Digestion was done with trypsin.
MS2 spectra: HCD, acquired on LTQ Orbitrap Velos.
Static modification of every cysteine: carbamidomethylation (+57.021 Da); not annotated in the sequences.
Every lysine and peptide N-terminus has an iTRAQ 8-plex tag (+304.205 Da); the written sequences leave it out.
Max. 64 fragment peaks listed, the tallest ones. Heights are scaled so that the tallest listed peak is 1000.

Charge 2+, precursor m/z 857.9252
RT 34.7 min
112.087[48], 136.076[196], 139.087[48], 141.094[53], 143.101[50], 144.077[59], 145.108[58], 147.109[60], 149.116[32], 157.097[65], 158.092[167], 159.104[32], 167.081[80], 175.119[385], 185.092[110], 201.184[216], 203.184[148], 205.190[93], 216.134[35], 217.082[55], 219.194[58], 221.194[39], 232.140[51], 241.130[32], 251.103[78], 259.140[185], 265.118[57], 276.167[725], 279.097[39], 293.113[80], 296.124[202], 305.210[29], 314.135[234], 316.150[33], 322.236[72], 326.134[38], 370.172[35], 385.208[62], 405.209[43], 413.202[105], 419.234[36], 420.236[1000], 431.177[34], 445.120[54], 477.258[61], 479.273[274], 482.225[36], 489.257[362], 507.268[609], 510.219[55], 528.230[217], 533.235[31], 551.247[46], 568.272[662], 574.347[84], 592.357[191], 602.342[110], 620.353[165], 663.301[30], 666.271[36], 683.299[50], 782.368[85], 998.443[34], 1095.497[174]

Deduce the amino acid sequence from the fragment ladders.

The precursor at m/z 857.9252, charge 2+, has a neutral mass of 1713.836 Da.

y-ion series, C-terminus onward, starting at 19.018 (water plus a proton):
y1 175.119: +156.101 = R
y2 276.167: +101.048 = T
y3 405.209: +129.042 = E
y4 568.272: +163.063 = Y
y5 683.299: +115.027 = D
y6 782.368: +99.069 = V
y8 998.443: +216.075 = a gap that fits D + T, or E + S (order open)
y9 1095.497: +97.054 = P
From the last y ion up to MH+: 619.35 = a gap that fits E + W, after taking off the terminal +304.21 (order open)

The b-ion series, read from the N-terminus, with a start of 1.007 (one proton):
b1 420.236: +419.229 = D with the terminal +304.21
b2 507.268: +87.032 = S
b3 620.353: +113.085 = L/I

These steps get as far as DSLP<gap 216.075>VDYETR, leaving the gaps open. Leu and Ile weigh the same, so both are written L.

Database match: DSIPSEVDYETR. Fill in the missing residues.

216.075 = SE (calculated 216.075)
Whole peptide: calculated 1713.836 Da, measured 1713.836.

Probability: 99%
Ions assigned:
- 420.236: b1
- 276.167: y2
- 568.272: y4
- 507.268: b2
- 175.119: y1
- 489.257: b2-H2O
- 479.273: a2
- 314.135: int. PSE
- 528.230: int. PSEVD
- 296.124: int. PSE-H2O
- 136.076: imm(Y)
- 592.357: a3
- 259.140: y2-NH3
- 1095.497: y9
- 158.092: y1-NH3
- 620.353: b3
- 602.342: b3-H2O
- 185.092: int. PS
- 413.202: int. PSEV
- 782.368: y6
- 167.081: int. PS-H2O
- 293.113: int. YE
- 251.103: int. DY-CO
- 157.097: int. PS-CO
- 385.208: int. SIPS
- 265.118: int. YE-CO
- 217.082: int. SE
- 683.299: y5
- 112.087: imm(R-NH3)
- 551.247: y4-NH3
- 405.209: y3
- 279.097: int. DY
- 666.271: y5-NH3
- 431.177: int. SEVD
- 998.443: y8
- 316.150: int. SEV
- 305.210: intact tag